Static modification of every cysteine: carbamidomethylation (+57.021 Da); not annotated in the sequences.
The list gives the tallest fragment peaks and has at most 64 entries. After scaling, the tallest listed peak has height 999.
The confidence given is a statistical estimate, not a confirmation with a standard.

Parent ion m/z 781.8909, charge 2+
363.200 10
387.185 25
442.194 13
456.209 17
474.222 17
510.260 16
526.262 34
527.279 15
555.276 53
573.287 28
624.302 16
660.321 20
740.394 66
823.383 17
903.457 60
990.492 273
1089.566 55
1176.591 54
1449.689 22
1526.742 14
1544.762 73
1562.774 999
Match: IGDTSVSYK(hib)YTSR
Confidence: probable
Other candidates: none
Mods: hydroxyisobutyrylation on K9
Elemental formula: C68H107N17O25
Precursor mass error: +3.1 ppm
Matched intensity: 93%
Backbone bonds with an ion: 8 of 12
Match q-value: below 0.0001
Protein's organism: Mus musculus
Measured neutral mass: 1561.767 Da
Order taken from the database: G2-T4, T11-R13
Peak labels:
- p, 1562.774
- y7, 990.492
- y5, 740.394
- y6, 903.457
- y8, 1089.566
- y9, 1176.591
- b6-H2O, 555.276
- y4, 526.262
- b6, 573.287
- b4, 387.185
- y12, 1449.689
- b7, 660.321
- b5, 474.222
- b5-H2O, 456.209
- b8, 823.383
- b9-H2O++, 510.260
- y3, 363.200

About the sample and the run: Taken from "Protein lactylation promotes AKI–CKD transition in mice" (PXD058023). Source organism: Mus musculus. Conditions of this sample: material: kidney. The digest was prepared with trypsin. Data acquired on timsTOF Pro. Note that fragments of known charge are reported as if singly charged.